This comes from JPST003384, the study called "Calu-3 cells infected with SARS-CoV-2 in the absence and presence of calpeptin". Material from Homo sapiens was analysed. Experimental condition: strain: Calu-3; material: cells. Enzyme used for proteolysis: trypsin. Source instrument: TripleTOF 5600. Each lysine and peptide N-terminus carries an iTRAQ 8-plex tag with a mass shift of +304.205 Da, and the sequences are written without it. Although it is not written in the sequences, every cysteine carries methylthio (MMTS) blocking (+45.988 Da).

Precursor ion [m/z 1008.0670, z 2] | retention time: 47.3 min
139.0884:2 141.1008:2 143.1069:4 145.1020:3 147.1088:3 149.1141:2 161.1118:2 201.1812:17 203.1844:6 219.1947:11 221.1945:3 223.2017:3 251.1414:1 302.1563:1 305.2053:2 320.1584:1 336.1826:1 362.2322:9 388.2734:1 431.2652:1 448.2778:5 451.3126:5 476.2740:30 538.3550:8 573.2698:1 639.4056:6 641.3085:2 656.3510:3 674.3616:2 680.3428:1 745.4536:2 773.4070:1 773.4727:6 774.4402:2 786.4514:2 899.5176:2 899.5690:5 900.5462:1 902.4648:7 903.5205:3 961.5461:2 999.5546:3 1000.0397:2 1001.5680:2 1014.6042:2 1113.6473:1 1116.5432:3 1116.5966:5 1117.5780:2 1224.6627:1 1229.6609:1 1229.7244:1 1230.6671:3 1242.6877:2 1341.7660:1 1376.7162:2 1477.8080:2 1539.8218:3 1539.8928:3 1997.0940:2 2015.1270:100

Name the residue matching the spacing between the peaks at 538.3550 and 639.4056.
Observed 101.0506, residue mass 101.0477, matched to threonine (T).

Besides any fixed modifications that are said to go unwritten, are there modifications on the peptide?
None to report.

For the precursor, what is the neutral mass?
2014.119 Da, calculated as (m/z − 1.00728) × 2.

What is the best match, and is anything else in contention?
{"GNPTVEVDLFTSK": 0.99}

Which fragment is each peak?
y1 = 451.31, y2 = 538.36, y3 = 639.41, y4 = 786.45, y7 = 1113.65, y8 = 1242.69, y9 = 1341.77, b1 = 362.23, b2 = 476.27, b7 = 1001.57, b8 = 1116.60, b9 = 1229.66, b10 = 1376.72, b11 = 1477.81, y8-H2O = 1224.66, a2 = 448.28, parent-NH3^2 = 999.55, parent = 2015.13

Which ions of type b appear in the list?
b1, b2, b7, b8, b9, b10 and b11.

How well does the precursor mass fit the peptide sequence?
The theoretical m/z is 1008.0671, which gives an error of -0.1 ppm.